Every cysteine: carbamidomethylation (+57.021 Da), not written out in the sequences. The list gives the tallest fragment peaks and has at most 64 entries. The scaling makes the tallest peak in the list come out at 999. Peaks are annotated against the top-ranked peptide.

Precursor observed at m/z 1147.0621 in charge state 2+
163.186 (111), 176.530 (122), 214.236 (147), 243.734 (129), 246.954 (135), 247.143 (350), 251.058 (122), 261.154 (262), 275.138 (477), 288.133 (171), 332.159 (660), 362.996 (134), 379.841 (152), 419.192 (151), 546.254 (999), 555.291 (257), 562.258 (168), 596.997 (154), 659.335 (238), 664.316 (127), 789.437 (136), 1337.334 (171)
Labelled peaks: a2 at 247.143; y2 at 261.154; b2 at 275.138; b3 at 332.159; FGVD internal at 419.192; b5 at 546.254; y4 at 555.291; b6 at 659.335
Possible sequences:
1) [Delta:H(2)C(2)]-TFGVDLIQNYSNFNVFFNK (toss-up)
Neutral mass: 2292.110 Da

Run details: organism=Flavobacterium johnsoniae UW101. The sample: strain: UW101; material: soluble fraction; extract: SDS-PAGE gel bands, trypsin digest. Cleavage enzyme: trypsin. For these measurements the instrument was Orbitrap Fusion Lumos.